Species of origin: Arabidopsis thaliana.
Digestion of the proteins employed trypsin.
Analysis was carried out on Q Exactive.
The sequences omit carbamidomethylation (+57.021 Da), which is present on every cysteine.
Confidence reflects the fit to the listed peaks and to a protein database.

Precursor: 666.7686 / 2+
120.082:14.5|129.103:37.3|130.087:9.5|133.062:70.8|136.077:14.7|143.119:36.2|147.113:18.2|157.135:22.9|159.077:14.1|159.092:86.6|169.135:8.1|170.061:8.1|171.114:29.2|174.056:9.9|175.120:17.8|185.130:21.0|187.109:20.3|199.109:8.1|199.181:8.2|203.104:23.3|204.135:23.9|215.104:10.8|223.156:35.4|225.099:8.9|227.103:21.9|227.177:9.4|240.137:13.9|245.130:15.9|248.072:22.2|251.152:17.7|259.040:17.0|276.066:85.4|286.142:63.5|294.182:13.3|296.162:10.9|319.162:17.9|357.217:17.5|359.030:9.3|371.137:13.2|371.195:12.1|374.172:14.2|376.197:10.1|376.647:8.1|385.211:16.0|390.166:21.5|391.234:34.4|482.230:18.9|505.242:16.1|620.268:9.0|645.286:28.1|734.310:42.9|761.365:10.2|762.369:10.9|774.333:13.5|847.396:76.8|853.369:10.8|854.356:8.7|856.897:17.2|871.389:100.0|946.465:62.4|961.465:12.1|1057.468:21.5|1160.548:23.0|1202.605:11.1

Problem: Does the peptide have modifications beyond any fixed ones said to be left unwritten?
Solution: The answer is no.

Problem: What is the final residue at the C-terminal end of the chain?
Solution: Lysine [K].

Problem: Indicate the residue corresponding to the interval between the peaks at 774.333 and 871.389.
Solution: The step is 97.056; proline (P) has residue mass 97.053 and matches it.

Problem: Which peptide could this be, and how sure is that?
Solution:
1) DCWPEYYDGK | confident

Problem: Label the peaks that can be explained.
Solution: 147.113: y1 | 204.135: y2 | 319.162: y3 | 482.230: y4 | 645.286: y5 | 774.333: y6 | 871.389: y7 | 1057.468: y8 | 276.066: b2 | 129.103: y1-H2O | 130.087: y1-NH3 | 187.109: y2-NH3 | 853.369: y7-H2O | 854.356: y7-NH3 | 248.072: a2 | 390.166: internal-PEY | 136.077: Imm-Y | 159.092: Imm-W

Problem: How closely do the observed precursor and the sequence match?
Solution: Computed m/z 666.7637, giving +7.3 ppm error.